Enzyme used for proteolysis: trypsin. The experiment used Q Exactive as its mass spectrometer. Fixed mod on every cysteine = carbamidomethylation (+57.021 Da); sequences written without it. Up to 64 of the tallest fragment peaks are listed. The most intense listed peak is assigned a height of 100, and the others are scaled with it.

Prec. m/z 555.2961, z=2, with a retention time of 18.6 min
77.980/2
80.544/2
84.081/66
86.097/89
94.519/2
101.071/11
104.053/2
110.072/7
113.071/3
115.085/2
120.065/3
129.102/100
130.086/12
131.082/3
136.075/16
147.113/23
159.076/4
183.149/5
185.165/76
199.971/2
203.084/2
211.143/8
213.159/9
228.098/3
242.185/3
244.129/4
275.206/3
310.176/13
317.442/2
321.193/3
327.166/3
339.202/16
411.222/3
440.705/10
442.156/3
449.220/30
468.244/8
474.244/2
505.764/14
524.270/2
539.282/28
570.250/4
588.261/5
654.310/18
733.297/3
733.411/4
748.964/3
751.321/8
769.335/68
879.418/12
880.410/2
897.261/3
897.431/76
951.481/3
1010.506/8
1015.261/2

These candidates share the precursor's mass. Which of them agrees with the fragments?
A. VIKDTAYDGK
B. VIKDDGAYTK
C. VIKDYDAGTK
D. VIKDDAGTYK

Choice D, VIKDDAGTYK. Counting the matched b and y ions gives 8 for A, 10 for B, 9 for C and 12 for D.

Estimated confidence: secure
Peak identities: 147.113 = y1, 310.176 = y2, 411.222 = y3, 468.244 = y4, 539.282 = y5, 654.310 = y6, 769.335 = y7, 897.431 = y8, 449.220 = y8(2+), 1010.506 = y9, 505.764 = y9(2+), 213.159 = b2, 129.102 = y1-H2O, 130.086 = y1-NH3, 751.321 = y7-H2O, 879.418 = y8-H2O, 880.410 = y8-NH3, 440.705 = y8-NH3(2+), 185.165 = a2, 131.082 = int(GT-CO), 159.076 = int(GT), 242.185 = int(IK), 244.129 = int(KD), 84.081 = imm(K-NH3), 86.097 = imm(L/I), 136.075 = imm(Y)